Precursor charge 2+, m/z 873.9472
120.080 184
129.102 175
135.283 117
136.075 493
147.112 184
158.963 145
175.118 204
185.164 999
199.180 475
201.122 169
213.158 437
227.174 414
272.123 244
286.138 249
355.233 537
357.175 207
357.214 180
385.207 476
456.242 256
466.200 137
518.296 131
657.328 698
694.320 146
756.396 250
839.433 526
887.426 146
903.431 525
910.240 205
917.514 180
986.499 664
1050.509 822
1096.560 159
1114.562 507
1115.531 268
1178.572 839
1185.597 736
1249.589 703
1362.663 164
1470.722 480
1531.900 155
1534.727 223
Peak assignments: 175.118 (y1), 657.328 (y6), 756.396 (y7), 903.431 (y8), 1050.509 (y9), 1178.572 (y10), 1249.589 (y11), 1362.663 (y12), 1534.727 (y14), 213.158 (b2), 385.207 (b4), 839.433 (y8-CH4SO), 986.499 (y9-CH4SO), 1114.562 (y10-CH4SO), 1185.597 (y11-CH4SO), 1470.722 (y14-CH4SO), 185.164 (a2), 357.214 (a4), 201.122 (internal LS), 272.123 (internal VGD), 286.138 (internal GDL), 357.175 (internal GDLA), 120.080 (imm. F)
Candidate: IVGDLAQFM[+15.9949]VQN[-17.0265]GLSR
Reliability: 0.45
Runners-up: IVGDLAQFM[+15.9949]VQ[-17.0265]NGLSR (prob. 0.25)
The peaks do not settle the modification site.
Neutral mass: 1745.880 Da

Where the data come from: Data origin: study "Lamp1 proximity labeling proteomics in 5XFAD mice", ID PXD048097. Sampled organism(s): Mus musculus. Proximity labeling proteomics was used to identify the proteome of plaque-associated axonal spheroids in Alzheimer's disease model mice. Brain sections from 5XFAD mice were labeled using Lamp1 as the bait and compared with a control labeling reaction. The proteins underwent trypsin digestion. Data were collected with HCD fragmentation on Q Exactive.